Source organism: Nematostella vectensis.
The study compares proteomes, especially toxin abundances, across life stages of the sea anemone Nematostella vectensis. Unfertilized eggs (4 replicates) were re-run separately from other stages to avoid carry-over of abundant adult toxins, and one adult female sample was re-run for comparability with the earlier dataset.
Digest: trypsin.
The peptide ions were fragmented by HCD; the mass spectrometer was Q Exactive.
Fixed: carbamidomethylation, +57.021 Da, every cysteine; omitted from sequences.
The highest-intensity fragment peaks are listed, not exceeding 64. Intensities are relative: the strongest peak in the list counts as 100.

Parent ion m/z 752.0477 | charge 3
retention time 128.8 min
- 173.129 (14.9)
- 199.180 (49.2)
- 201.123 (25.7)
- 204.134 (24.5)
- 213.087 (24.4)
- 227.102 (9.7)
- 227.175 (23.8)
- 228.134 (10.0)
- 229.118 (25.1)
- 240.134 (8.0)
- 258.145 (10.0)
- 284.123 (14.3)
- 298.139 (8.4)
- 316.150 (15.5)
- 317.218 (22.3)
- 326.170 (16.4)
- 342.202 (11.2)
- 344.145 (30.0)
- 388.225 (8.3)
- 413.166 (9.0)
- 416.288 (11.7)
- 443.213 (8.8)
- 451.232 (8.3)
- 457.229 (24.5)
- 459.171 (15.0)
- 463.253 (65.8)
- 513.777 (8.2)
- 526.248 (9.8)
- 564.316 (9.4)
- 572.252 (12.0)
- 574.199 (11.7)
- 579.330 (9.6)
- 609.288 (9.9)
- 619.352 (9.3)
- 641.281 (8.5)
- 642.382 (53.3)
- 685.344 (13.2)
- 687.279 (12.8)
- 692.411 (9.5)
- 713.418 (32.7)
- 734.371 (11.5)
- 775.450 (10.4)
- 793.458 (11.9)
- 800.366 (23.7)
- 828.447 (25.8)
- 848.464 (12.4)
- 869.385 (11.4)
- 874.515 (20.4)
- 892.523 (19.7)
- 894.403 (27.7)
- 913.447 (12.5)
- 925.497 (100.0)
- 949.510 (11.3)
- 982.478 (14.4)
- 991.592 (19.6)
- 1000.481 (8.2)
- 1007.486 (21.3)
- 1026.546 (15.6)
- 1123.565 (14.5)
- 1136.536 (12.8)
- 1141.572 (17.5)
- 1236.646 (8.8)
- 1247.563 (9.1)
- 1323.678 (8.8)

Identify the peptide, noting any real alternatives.
LLDDLDDLSLDTPDAPEVLGK
Chance of being right: 99%

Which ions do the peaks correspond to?
int LS-CO 173.129, a2 199.180, int LS 201.123, y2 204.134, int PD 213.087, int PE 227.102, b2 227.175, int LD 229.118, int PDA 284.123, int APE 298.139, int DLS 316.150, y3 317.218, int PEV 326.170, b3 342.202, int LDD 344.145, int DAPE 413.166, y4 416.288, b4 457.229, int DDLD 459.171, y9++ 463.253, y10++ 513.777, int PDAPEV 609.288, y6 642.382, b6 685.344, y7 713.418, b7 800.366, y8 828.447, b8 913.447, y9 925.497, b9-H2O 982.478, b9 1000.481, y10 1026.546, y11-H2O 1123.565, y11 1141.572, y12-H2O 1236.646, y13-H2O 1323.678

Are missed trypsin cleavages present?
Zero.

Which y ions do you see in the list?
y2, y3, y4, y6, y7, y8, y9, y10 and y11.

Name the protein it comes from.
Programmed cell death protein 4 (NEMVEDRAFT_v1g233387, A7SMV1), residues 220 to 240.